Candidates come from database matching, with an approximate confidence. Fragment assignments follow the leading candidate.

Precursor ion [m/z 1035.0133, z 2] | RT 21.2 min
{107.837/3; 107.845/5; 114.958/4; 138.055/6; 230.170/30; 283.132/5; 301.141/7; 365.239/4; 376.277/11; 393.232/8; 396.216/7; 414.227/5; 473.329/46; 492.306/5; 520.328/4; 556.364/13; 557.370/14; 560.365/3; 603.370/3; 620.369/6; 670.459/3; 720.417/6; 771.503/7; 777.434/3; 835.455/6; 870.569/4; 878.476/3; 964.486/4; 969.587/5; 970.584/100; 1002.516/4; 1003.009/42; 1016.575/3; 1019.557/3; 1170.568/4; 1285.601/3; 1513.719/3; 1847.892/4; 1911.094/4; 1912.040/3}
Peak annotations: y1 (376.277); y3 (520.328); b1 (393.232); b2 (492.306); b4 (720.417); b5 (835.455); b6 (964.486); y4-CH4SO (603.370); y6-CH4SO (777.434); y7-CH4SO (878.476); y12-CH4SO (1513.719); a1 (365.239); prec-CH4SO^2 (1003.009); cleaved tag (230.170)
What it could be:
#1 (+229.16)-YVLDDEYTSSM(+15.99)GSK(+229.16) (90%)
Theoretical neutral mass: 2068.0076 Da; Error: +2.1 ppm; Measured neutral mass: 2068.012 Da; Stretches of unproven order: L3-D4, Y7-M11, G12-S13

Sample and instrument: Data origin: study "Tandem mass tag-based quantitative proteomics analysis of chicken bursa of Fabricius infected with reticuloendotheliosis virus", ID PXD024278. Sample source (organism): Gallus gallus. Sample conditions: strain: specific-pathogen-free chicken; material: bursa of Fabricius; fraction: 8. Proteolysis: trypsin. Instrument: Q Exactive Plus (fragmentation by HCD).